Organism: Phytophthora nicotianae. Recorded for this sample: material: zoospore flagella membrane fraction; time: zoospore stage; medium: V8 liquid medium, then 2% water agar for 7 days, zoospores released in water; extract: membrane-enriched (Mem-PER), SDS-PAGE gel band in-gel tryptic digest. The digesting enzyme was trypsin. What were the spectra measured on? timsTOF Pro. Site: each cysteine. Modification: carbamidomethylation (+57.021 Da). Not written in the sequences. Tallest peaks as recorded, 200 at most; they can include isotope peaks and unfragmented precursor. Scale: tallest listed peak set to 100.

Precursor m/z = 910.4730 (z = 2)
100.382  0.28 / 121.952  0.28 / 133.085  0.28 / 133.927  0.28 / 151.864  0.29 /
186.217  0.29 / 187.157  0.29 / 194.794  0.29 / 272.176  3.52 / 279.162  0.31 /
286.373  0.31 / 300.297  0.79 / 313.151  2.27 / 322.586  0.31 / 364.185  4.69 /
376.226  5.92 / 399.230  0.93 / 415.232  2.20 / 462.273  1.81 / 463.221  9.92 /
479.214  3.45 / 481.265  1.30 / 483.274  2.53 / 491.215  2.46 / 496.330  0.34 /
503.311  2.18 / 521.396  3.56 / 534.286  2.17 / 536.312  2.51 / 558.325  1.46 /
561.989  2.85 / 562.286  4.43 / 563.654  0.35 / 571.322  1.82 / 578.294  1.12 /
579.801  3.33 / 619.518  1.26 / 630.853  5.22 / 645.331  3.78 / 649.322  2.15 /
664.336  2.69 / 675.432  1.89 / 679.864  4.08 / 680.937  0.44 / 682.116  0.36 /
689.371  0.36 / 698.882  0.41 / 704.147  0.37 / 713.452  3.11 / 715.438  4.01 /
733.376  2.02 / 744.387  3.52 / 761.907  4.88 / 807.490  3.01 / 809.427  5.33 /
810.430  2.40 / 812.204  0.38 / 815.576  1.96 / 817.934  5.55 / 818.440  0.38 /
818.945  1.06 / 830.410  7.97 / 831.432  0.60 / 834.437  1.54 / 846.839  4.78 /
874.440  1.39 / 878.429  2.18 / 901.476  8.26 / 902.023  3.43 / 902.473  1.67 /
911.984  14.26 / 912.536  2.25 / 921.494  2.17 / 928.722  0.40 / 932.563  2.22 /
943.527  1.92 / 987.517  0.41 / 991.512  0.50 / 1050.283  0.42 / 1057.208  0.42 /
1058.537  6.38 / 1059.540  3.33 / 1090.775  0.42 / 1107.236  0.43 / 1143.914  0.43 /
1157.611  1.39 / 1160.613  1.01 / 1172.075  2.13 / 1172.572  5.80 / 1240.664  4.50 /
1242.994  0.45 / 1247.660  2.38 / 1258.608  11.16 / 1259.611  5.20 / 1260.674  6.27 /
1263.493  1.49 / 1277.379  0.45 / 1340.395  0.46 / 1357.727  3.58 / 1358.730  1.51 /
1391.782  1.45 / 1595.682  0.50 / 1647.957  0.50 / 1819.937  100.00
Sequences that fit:
  DALYVTVDLPDVKDEK	good, 90%
Modified residues: none | Formula: C81H130N18O29 | Calculated mass: 1818.9251 Da | Share of listed intensity explained: 44% | Backbone bonds with an ion: 6 of 15 | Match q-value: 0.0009 | Neutral mass: 1818.931 Da | Order not shown by the fragments: D1-Y4, L9-P10, D11-K16
Labelled peaks: 1819.937 = p; 463.221 = b4; 901.476 = p-H2O 2+; 1058.537 = y9; 1240.664 = y11-H2O; 562.286 = b5; 645.331 = b6-H2O; 1357.727 = y12; 744.387 = b7-H2O; 1059.540 = y9 iso1; 733.376 = y6; 943.527 = y8; 1358.730 = y12 iso1; 1157.611 = y10